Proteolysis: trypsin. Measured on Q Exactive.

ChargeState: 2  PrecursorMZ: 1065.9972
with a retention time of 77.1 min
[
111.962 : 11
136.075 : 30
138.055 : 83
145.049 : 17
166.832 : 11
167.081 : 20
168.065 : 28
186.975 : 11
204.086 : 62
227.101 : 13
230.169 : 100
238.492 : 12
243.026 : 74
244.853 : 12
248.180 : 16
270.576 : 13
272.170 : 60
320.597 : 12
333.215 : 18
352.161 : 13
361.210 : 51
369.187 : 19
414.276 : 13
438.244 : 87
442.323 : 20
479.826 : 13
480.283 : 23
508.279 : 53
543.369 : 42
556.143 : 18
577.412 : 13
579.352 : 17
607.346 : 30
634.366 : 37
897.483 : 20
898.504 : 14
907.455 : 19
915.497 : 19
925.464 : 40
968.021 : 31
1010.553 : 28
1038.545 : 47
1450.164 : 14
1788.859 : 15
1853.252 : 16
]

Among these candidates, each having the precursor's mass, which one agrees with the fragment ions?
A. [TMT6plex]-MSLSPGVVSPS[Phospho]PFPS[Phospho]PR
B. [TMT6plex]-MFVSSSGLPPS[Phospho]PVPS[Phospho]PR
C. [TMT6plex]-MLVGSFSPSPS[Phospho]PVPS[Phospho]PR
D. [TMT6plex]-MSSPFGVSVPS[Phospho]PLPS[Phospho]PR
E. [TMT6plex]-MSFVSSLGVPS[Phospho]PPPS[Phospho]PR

Choose B, [TMT6plex]-MFVSSSGLPPS[Phospho]PVPS[Phospho]PR.

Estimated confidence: very strong
Explained peaks:
| m/z | ion |
|---|---|
| 230.169 | tag ion |
| 272.170 | y2 |
| 333.215 | a1 |
| 361.210 | b1 |
| 438.244 | y4-H3PO4 |
| 480.283 | a2 |
| 508.279 | b2 |
| 579.352 | a3 |
| 607.346 | b3 |
| 634.366 | y6-H3PO4 |
| 907.455 | b7-H2O |
| 925.464 | b7 |
| 1010.553 | a8 |
| 1038.545 | b8 |